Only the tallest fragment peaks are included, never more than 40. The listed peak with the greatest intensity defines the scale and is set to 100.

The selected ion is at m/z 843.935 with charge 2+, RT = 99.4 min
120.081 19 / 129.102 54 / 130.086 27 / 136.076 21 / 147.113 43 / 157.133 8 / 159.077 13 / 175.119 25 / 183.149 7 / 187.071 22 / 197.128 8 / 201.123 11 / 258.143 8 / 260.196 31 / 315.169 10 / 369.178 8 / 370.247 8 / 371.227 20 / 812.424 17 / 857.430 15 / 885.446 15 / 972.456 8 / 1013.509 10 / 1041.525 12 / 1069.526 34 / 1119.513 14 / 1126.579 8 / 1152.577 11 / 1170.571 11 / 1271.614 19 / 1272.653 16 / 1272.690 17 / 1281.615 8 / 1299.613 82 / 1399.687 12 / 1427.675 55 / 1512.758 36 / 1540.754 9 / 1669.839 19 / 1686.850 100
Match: GELDQLRQETEQLK
Confidence: 0.99
PTMs: none
Molecular formula: C70H119N21O27
Calculated mass: 1685.8584 Da
Explained intensity: 63%
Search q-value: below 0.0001
Protein: Guanine nucleotide-binding protein subunit beta (G4VA12)
Identified fragments:
120.081 19 ? / 129.102 54 y_1-H2O / 130.086 27 y_1-NH3 / 136.076 21 ? / 147.113 43 y_1 / 157.133 8 ? / 159.077 13 a_2 / 175.119 25 ? / 183.149 7 ? / 187.071 22 b_2 / 197.128 8 ? / 201.123 11 ? / 258.143 8 ? / 260.196 31 y_2 / 315.169 10 ? / 369.178 8 ? / 370.247 8 y_3-H2O / 371.227 20 y_3-NH3 / 812.424 17 b_7 / 857.430 15 y_7-H2O / 885.446 15 ? / 972.456 8 ? / 1013.509 10 ? / 1041.525 12 a_9 / 1069.526 34 b_9 / 1119.513 14 ? / 1126.579 8 ? / 1152.577 11 ? / 1170.571 11 b_10 / 1271.614 19 a_11 / 1272.653 16 ? / 1272.690 17 y_10 / 1281.615 8 b_11-H2O / 1299.613 82 b_11 / 1399.687 12 a_12 / 1427.675 55 b_12 / 1512.758 36 a_13 / 1540.754 9 b_13 / 1669.839 19 ? / 1686.850 100 ?

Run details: The sample under study is from Schistosoma mansoni. Sample details: material: male posterior third (back end); time: adult, 45 days after mouse infection; sex: male. Peptides were generated by digestion with trypsin.